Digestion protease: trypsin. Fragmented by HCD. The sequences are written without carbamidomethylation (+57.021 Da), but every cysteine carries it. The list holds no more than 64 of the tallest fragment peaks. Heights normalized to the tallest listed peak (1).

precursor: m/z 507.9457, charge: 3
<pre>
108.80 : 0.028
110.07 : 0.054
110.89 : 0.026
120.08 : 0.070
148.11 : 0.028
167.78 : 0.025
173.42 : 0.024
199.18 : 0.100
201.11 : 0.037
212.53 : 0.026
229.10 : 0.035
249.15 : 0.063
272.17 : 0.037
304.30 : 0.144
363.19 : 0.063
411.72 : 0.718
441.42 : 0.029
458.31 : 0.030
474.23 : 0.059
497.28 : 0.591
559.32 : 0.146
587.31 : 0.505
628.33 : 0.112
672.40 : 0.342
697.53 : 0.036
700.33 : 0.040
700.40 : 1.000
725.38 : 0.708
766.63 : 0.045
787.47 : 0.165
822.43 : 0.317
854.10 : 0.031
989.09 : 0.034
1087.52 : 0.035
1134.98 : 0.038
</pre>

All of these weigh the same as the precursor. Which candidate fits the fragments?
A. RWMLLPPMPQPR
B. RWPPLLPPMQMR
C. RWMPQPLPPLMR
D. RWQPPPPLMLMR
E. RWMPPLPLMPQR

Result: A, RWMLLPPMPQPR. How many b and y ions does each candidate match? 11 for A, 0 for B, 1 for C, 0 for D and 1 for E.

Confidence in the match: 99%
Explained peaks:
201.11	internal-PM-CO
229.10	internal-PM
249.15	y4^2
272.17	y2
363.19	y6^2
411.72	y7^2
474.23	b3
497.28	y4
559.32	a4
587.31	b4
628.33	y5
672.40	a5
700.40	b5
725.38	y6
822.43	y7